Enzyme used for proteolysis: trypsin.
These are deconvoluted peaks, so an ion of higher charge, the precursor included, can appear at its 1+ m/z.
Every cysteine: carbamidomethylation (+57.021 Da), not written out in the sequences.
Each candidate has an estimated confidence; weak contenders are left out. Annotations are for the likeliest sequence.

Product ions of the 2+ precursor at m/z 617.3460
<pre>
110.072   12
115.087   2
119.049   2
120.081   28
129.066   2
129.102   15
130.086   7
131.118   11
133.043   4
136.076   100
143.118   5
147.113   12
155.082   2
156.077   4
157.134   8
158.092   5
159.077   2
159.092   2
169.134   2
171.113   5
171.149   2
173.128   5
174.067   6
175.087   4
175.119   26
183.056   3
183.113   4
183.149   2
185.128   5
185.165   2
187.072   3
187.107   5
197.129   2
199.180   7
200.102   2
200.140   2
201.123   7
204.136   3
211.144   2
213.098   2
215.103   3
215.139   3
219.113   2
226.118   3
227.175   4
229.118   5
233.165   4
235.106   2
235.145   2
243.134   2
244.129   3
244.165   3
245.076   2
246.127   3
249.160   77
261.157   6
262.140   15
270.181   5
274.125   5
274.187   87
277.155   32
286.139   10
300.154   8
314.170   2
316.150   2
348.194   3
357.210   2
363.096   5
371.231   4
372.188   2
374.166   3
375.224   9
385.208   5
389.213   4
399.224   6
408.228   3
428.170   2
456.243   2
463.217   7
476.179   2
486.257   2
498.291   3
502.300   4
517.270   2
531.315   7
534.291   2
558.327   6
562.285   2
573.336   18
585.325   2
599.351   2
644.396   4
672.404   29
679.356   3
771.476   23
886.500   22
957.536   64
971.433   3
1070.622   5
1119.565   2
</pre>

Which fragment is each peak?
ion	m/z
y(1) +R	175.119
y(2) +V	274.187
y(3) +D	389.213
y(4) +L	502.300
y(5) +A	573.336
y(6) +V	672.404
y(7) +V	771.476
y(8) +D	886.500
y(9) +A	957.536
y(10) +L	1070.622
b(2) +YL	277.155
b(3) +A	348.194
b(4) +D	463.217
b(5) +V	562.285
y(1)-NH3	158.092
y(3)-NH3	372.188
a(2)	249.160
a(5)	534.291
internal VA-CO	143.118
internal LA-CO	157.134
internal AD-CO	159.077
internal VA	171.113
internal LA	185.128
internal AD	187.072
internal DV-CO	187.107
internal LD-CO	201.123
internal DV	215.103
internal LD	229.118
internal VVA	270.181
internal ADV	286.139
internal LAD	300.154
internal DVV	314.170
internal ADVV	385.208
internal LADV	399.224
Imm-Y	136.076

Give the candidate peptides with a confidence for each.
YLADVVALDVR
Probability: 99%

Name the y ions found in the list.
y1, y2, y3, y4, y5, y6, y7, y8, y9 and y10.

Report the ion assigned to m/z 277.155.
Ion b(2) is the peak at m/z 277.155: the first 2 residues (YL), charge 1+.

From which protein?
SFRICE_019030 (SFRICE_019030, A0A2H1VR60, Spodoptera frugiperda), residues 726 to 736 (shared; other genes: 2).